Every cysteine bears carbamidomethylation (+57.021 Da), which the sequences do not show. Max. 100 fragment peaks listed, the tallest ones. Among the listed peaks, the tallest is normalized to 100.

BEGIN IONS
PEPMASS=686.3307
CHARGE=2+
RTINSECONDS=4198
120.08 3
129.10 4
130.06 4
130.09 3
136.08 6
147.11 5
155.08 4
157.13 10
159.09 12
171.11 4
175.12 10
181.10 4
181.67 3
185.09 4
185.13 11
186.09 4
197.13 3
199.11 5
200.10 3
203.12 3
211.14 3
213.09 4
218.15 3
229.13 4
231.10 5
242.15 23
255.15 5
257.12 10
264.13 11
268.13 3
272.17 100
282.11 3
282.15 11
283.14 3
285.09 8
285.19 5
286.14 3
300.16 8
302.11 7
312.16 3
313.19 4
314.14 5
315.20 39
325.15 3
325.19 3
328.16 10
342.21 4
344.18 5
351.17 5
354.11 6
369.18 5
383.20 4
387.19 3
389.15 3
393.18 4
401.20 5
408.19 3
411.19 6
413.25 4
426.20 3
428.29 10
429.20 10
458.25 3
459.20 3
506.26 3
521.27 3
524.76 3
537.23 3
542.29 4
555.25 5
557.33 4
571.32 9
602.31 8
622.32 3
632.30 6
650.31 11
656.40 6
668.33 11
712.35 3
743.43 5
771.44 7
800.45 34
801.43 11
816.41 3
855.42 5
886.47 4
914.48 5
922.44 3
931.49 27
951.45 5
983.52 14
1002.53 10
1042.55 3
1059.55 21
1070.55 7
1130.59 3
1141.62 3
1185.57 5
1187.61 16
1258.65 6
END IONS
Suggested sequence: WDSPDTVIADPR (prob. 99%)
Theoretical neutral mass: 1370.6466 Da; Error: +0.1 ppm; Matched intensity: 25%; Backbone bonds with an ion: 8 of 11; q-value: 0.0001; From protein: ECF RNA polymerase sigma factor SigJ (sigJ, L0TCG5); Protein's organism: Mycobacterium tuberculosis; Observed mass: 1370.647 Da; Residues whose order the peaks leave open: T6-V7, I8-D10
Ions assigned:
272.17: y2
983.52: y9
159.09: imm(W)
175.12: y1
571.32: y5
1070.55: y10
771.44: y7
302.11: b2
255.15: y2-NH3
1185.57: y11
314.14: PDT internal
886.47: y8
389.15: b3
Apparently also in the isolation window: IAGAGAMGSVELPAK (2+, m/z 686.37): y1 147.11, b2 185.13, y2 218.15, b3 242.15, b4 313.19, y3 315.20, y4 428.29, y5 557.33, y6 656.40, y7 743.43, y8 800.45, y9 931.49, y10 1002.53, y11 1059.55, y12 1130.59, y13 1187.61, y14 1258.65

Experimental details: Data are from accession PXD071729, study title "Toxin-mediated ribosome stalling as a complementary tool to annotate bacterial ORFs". The sample comes from Mycobacterium tuberculosis H37Rv. The digesting enzyme was trypsin. Mass spectrometer used: Orbitrap Eclipse.